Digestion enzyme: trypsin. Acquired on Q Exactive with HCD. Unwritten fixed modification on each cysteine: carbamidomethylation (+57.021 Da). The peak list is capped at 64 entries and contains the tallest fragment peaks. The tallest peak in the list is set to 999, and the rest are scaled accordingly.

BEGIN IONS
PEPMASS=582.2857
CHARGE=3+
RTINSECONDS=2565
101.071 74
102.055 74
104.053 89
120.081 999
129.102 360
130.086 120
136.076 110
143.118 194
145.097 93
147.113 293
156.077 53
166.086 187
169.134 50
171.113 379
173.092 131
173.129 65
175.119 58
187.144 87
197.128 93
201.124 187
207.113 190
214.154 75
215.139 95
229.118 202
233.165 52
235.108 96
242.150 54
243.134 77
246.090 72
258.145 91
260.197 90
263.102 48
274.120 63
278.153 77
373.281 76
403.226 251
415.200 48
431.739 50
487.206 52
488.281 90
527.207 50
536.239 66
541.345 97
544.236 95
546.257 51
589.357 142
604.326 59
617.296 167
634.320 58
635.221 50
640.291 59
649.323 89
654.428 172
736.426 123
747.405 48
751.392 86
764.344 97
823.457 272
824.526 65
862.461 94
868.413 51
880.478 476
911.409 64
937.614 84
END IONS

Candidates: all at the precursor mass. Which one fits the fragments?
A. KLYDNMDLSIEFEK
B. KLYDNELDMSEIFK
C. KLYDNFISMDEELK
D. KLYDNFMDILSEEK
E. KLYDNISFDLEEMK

E fits best. How many b and y ions does each candidate match? 2 for A, 2 for B, 4 for C, 2 for D and 7 for E.

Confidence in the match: 0.99
Identified fragments: 102.06 E immonium | 104.05 M immonium | 120.08 F immonium | 129.10 y1-H2O+ | 130.09 y1-NH3+ | 136.08 Y immonium | 147.11 y1+ | 278.15 y2+ | 487.21 internal DLEE | 536.24 y4+ | 617.30 b5-NH3+ | 634.32 b5+ | 649.32 y5+ | 747.41 b6+ | 764.34 y6+